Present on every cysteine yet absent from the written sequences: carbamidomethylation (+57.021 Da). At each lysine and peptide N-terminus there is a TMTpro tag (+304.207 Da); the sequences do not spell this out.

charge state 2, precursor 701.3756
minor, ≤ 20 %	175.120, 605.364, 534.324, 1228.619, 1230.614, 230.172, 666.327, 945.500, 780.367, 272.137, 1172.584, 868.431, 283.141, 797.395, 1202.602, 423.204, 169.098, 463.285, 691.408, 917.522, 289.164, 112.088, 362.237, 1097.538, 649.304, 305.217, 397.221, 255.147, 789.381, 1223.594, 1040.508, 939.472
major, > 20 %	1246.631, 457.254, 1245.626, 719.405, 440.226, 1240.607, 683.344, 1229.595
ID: GTAANPEPANR
Confidence: near certain
Modified residues: only the fixed ones
Calculated monoisotopic mass: 1400.7333 Da
Explained intensity: 51%
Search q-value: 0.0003
Species: Mus musculus
Precursor neutral mass: 1400.737 Da
Stretches of unproven order: P6-E7, P8-A9
Matched peaks:
- y1, 175.120
- y2, 289.164
- y4, 457.254
- y6, 683.344
- y7, 797.395
- y8, 868.431
- y9, 939.472
- y10, 1040.508
- b1, 362.237
- b2, 463.285
- b3, 534.324
- b4, 605.364
- b5, 719.405
- b7, 945.500
- y2-NH3, 272.137
- y4-NH3, 440.226
- y6-NH3, 666.327
- y7-NH3, 780.367
- a5, 691.408
- int(PA), 169.098
- int(ANP), 283.141
- immonium R-NH3, 112.088
- whole tag, 305.217

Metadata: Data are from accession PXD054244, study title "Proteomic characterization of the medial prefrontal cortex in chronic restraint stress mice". Sample source (organism): Mus musculus. The sample: material: medial prefrontal cortex. Proteolytic enzyme: trypsin. Run on Orbitrap Fusion Lumos.